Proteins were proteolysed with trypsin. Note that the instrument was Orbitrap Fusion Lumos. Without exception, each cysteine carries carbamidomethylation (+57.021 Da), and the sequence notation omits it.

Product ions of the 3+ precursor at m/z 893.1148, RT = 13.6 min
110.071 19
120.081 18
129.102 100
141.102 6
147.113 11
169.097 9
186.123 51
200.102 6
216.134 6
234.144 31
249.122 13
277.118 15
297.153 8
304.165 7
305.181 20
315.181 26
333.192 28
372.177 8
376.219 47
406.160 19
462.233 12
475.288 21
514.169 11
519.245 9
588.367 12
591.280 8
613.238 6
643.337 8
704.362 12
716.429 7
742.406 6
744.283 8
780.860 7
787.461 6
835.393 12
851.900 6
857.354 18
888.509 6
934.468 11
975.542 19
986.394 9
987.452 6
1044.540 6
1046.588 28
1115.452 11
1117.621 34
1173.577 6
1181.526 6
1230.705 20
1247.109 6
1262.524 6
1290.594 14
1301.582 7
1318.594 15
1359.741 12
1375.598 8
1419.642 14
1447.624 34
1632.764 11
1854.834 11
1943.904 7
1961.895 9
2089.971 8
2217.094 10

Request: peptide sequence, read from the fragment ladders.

From precursor m/z 893.1148 and charge 3+, the neutral mass comes to 2676.323 Da.

Start at 19.018 (water plus a proton) and follow the y series from the C-terminus:
y1 147.113: +128.095 = K
y2 234.144: +87.031 = S
y3 305.181: +71.037 = A
y4 376.219: +71.038 = A
y5 475.288: +99.069 = V
y6 588.367: +113.079 = L/I
y7 716.429: +128.062 = Q
y8 787.461: +71.032 = A
y9 888.509: +101.048 = T
y10 975.542: +87.033 = S
y11 1046.588: +71.046 = A
y12 1117.621: +71.033 = A
y13 1230.705: +113.084 = L/I
y14 1359.741: +129.036 = E
From the last y ion to the whole peptide (MH+): 1317.59 = unidentified residues

b ions in order from the N-terminus, measured from a proton (1.007):
b2 186.123: +185.116 = a mass that would fit G + K
b3 333.192: +147.069 = F
b4 462.233: +129.041 = E
b5 591.280: +129.047 = E
b6 704.362: +113.082 = L/I
b7 835.393: +131.031 = M
b8 934.468: +99.075 = V
b10 1181.526: +247.058 = a mass that would fit C(+57.02) + S
b11 1318.594: +137.068 = H
b12 1447.624: +129.030 = E
b 1961.895: +514.271 = unidentified residues
b 2089.971: +128.076 = Q

Together the steps give <185.116>FEELMV<247.058>HELAASTAQLVAASK, with each open stretch written as its mass. Each L may be isoleucine.

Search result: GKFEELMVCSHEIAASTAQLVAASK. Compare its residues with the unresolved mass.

Gap 185.116 -> GK (185.116)
Gap 247.058 -> C(cam)S (247.063)
Calculated mass 2676.325 Da; observed 2676.323 Da.

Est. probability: 99%
Explained peaks: 110.071 [imm. H] | 120.081 [imm. F] | 129.102 [y1-H2O] | 147.113 [y1] | 169.097 [b2-NH3] | 186.123 [b2] | 200.102 [internal AQ] | 216.134 [y2-H2O] | 234.144 [y2] | 249.122 [internal FE-CO] | 277.118 [internal FE] | 305.181 [y3] | 315.181 [b3-H2O] | 333.192 [b3] | 372.177 [internal EEL] | 376.219 [y4] | 406.160 [internal FEE] | 462.233 [b4] | 475.288 [y5] | 514.169 [internal CSHE] | 519.245 [internal FEEL] | 588.367 [y6] | 591.280 [b5] | 704.362 [b6] | 716.429 [y7] | 780.860 [b13(2+)] | 787.461 [y8] | 835.393 [b7] | 851.900 [b15(2+)] | 888.509 [y9] | 934.468 [b8] | 975.542 [y10] | 1046.588 [y11] | 1117.621 [y12] | 1181.526 [b10] | 1230.705 [y13] | 1290.594 [a11] | 1301.582 [b11-NH3] | 1318.594 [b11] | 1359.741 [y14] | 1419.642 [a12] | 1447.624 [b12] | 1943.904 [b18-H2O] | 1961.895 [b18] | 2089.971 [b19]